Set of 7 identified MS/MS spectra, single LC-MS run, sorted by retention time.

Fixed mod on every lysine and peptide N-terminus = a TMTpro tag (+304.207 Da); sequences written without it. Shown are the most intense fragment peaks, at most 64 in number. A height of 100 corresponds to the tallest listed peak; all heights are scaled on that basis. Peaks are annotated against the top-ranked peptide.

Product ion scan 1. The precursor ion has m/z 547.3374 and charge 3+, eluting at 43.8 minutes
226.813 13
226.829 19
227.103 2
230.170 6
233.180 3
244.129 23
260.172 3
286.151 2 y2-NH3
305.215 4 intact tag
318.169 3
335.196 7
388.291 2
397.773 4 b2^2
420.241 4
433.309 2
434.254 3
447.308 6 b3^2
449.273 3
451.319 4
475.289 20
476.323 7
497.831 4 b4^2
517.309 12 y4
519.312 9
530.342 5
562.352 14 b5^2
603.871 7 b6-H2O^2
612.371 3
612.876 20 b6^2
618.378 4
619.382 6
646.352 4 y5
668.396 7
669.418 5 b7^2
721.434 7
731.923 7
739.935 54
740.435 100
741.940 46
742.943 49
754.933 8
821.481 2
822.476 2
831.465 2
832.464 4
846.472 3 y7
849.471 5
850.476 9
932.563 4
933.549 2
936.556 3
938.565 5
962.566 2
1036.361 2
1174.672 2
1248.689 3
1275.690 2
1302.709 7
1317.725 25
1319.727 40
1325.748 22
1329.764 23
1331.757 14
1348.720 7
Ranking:
- GKVTETLQR	90%
Monoisotopic mass: 1638.9914 Da | Observed mass: 1638.990 Da

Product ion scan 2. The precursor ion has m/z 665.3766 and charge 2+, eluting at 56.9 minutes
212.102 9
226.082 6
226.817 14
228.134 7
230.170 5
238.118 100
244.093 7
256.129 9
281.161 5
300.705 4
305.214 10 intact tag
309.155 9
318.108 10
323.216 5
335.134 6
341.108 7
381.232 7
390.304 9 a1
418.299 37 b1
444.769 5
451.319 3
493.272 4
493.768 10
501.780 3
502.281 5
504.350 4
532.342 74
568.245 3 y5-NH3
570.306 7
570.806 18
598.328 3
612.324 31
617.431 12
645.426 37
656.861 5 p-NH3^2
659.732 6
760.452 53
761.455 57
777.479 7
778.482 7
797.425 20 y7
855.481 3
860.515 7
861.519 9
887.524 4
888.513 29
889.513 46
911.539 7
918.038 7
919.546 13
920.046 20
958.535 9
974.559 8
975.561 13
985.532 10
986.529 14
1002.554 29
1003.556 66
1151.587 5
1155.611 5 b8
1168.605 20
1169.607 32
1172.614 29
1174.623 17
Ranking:
- LDVLTGHDR	90%
Monoisotopic mass: 1328.7373 Da | Observed mass: 1328.739 Da

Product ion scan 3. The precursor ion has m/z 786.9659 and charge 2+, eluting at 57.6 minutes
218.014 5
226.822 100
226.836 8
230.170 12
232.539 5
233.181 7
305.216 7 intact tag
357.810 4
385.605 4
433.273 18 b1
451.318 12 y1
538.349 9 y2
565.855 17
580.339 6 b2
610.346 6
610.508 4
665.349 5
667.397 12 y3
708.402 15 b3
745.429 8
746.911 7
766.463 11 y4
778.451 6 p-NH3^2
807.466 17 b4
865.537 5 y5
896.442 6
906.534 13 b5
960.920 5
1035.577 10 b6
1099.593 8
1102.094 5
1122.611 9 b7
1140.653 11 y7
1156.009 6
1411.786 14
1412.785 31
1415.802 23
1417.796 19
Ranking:
- QFQVVESK	99%
Monoisotopic mass: 1571.9168 Da | Observed mass: 1571.917 Da

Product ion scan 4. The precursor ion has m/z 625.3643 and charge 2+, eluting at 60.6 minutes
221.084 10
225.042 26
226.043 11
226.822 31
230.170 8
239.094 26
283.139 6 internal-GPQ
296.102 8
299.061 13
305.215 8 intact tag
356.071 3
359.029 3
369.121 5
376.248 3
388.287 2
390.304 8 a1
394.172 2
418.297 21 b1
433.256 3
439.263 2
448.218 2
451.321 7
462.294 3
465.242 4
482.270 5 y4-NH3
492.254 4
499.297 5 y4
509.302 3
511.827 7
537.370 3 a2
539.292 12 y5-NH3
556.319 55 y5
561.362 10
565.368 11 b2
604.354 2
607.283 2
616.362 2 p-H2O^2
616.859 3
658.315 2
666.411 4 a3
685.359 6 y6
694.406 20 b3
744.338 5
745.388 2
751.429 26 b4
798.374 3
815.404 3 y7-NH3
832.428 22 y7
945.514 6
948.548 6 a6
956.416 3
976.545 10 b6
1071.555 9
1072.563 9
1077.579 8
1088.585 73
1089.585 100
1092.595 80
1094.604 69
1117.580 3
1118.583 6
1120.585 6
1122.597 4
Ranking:
- IFEGPQVR	99%
Monoisotopic mass: 1248.7151 Da | Observed mass: 1248.714 Da

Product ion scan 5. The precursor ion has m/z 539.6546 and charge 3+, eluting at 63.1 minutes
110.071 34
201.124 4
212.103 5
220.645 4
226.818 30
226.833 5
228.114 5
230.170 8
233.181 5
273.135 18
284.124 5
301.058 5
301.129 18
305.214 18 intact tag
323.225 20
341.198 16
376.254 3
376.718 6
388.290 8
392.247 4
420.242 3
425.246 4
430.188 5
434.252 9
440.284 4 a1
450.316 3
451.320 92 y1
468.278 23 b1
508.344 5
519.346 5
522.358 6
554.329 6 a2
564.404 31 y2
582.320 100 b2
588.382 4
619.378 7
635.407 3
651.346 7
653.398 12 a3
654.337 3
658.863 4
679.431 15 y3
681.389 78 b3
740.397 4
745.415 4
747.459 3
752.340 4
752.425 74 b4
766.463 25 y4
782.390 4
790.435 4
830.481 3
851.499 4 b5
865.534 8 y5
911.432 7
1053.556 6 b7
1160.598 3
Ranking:
- YNVAVSDIK	99%
Monoisotopic mass: 1615.9431 Da | Observed mass: 1615.942 Da

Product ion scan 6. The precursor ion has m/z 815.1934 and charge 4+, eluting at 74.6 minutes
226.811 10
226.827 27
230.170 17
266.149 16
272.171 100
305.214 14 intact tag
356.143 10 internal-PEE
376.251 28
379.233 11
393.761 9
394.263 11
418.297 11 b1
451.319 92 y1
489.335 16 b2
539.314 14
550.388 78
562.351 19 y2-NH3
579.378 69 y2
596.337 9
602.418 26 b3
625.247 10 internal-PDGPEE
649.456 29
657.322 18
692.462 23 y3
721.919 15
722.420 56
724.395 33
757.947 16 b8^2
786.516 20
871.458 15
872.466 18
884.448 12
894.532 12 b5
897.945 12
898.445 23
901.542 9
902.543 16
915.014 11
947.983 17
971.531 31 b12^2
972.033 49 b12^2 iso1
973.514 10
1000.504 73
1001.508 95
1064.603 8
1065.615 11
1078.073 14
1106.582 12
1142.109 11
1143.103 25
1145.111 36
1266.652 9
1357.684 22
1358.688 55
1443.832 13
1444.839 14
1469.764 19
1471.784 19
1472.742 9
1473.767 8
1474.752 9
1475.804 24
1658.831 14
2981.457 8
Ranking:
- LALYEMGKDPTNPDGPEEIQK	90%
Monoisotopic mass: 3256.7471 Da | Observed mass: 3256.744 Da
Looks chimeric with: AYGQFEPPALYDHVVK/3 at m/z 814.78, with 539.31: b2; 550.39: y2; 596.34: b3; 649.46: y3; 724.40: b4; 786.52: y4; 871.46: b5; 901.54: y5; 1000.50: b6; 1064.60: y6

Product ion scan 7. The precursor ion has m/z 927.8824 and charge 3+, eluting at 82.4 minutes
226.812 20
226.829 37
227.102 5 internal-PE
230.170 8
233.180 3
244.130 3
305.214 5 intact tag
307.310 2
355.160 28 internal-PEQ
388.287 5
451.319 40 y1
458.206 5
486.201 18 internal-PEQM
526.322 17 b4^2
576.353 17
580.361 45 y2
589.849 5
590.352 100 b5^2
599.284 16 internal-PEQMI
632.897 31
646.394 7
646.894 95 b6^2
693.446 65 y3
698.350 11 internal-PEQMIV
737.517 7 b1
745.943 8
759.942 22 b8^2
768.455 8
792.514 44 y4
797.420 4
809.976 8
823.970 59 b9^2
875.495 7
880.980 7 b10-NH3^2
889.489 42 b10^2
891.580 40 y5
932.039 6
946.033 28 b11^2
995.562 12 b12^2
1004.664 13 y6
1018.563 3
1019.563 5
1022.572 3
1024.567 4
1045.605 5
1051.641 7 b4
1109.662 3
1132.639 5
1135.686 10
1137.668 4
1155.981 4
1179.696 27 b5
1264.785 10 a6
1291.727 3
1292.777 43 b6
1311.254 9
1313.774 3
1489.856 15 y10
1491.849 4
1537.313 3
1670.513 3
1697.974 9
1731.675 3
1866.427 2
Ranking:
- KQGEQIPEQMIVVLEK	99%
Monoisotopic mass: 2780.6292 Da | Observed mass: 2780.625 Da

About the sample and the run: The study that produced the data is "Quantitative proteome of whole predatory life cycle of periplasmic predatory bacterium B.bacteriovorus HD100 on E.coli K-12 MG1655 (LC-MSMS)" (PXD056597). Origin (species): Bdellovibrio bacteriovorus HD100. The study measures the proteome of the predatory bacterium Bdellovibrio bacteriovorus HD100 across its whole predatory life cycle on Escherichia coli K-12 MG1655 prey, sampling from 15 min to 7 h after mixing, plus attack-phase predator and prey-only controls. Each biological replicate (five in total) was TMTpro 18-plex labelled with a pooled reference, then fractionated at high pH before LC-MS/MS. Conditions of this sample: strain: HD100 and K-12 MG1655; material: cell pellet; genotype: wild type; medium: Ca/HEPES buffer. For digestion, trypsin was used. The instrument used was Orbitrap Fusion Lumos.